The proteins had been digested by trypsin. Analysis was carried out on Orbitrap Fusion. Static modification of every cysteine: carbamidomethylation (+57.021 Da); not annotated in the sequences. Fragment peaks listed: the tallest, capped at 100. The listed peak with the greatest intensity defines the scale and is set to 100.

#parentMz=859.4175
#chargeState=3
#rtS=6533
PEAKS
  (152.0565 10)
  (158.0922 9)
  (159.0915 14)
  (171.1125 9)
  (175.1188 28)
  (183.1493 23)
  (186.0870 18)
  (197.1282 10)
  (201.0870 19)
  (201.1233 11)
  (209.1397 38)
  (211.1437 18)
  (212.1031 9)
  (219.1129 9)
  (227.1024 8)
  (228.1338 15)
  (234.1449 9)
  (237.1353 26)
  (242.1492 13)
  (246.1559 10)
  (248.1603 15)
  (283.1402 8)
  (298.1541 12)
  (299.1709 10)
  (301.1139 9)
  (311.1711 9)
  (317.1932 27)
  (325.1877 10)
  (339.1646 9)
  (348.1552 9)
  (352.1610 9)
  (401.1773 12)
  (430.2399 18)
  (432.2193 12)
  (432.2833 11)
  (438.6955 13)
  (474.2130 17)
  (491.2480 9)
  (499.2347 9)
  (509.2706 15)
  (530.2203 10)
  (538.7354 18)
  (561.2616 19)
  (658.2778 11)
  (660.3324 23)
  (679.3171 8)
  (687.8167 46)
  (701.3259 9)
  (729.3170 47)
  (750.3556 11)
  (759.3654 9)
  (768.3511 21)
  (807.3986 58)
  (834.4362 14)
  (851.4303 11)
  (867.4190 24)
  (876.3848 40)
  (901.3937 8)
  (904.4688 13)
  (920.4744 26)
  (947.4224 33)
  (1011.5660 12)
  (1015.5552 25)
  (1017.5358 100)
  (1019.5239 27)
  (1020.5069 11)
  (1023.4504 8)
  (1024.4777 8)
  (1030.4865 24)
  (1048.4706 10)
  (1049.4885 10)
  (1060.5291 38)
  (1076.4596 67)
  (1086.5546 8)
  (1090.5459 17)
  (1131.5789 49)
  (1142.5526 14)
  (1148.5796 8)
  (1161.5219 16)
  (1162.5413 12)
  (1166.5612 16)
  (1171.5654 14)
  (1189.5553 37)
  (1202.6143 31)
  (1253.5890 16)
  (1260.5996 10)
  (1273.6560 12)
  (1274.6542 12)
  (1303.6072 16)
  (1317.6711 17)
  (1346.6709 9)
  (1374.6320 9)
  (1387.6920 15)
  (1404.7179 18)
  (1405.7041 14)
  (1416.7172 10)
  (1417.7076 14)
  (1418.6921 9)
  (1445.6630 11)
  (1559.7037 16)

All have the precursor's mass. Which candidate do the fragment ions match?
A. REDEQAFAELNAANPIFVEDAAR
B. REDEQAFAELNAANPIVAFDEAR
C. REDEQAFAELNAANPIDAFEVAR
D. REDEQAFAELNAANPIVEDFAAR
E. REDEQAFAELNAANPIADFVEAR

It is A, REDEQAFAELNAANPIFVEDAAR. The number of matched b and y ions is 29 for A, 26 for B, 27 for C, 27 for D and 27 for E.

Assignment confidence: 0.99
Peak annotations:
| m/z | ion |
|---|---|
| 1017.54 | y9 |
| 1076.46 | b9 |
| 807.40 | y7 |
| 1131.58 | y10 |
| 729.32 | b6 |
| 687.82 | b12++ |
| 876.38 | b7 |
| 1189.56 | b10 |
| 947.42 | b8 |
| 1202.61 | y11 |
| 175.12 | y1 |
| 317.19 | y3 |
| 920.47 | y8 |
| 183.15 | int PI-CO |
| 660.33 | y6 |
| 201.09 | int AE |
| 561.26 | y5 |
| 211.14 | int PI |
| 538.74 | b9++ |
| 186.09 | int NA |
| 474.21 | b8++ |
| 1559.70 | b14 |
| 509.27 | y9++ |
| 228.13 | int LN |
| 1387.69 | y13 |
| 438.70 | b7++ |
| 432.22 | y4 |
| 401.18 | b3 |
| 1274.65 | y12 isotope |
| 1273.66 | y12 |
| 658.28 | b5 |
| 1445.66 | b13 |
| 246.16 | y2 |
| 325.19 | int NPI |
| 299.17 | int LNA |
| 530.22 | b4 |
| 1048.47 | a9 |
| 212.10 | int NP |
| 158.09 | y1-NH3 |
| 219.11 | int AF |
| 348.16 | int FAE |
| 1374.63 | b12 |
| 283.14 | int ANP |
Probably co-isolated: HVDSTLDVYMVKEPEWTDALTK, 3+, precursor 859.75. Ions: b2 237.14, y2 248.16, b3 352.16, y4 432.28, b7 768.35, y7 834.44, b8 867.42, b9 1030.49, y9 1060.53, b10 1161.52, b11 1260.60, y11 1317.67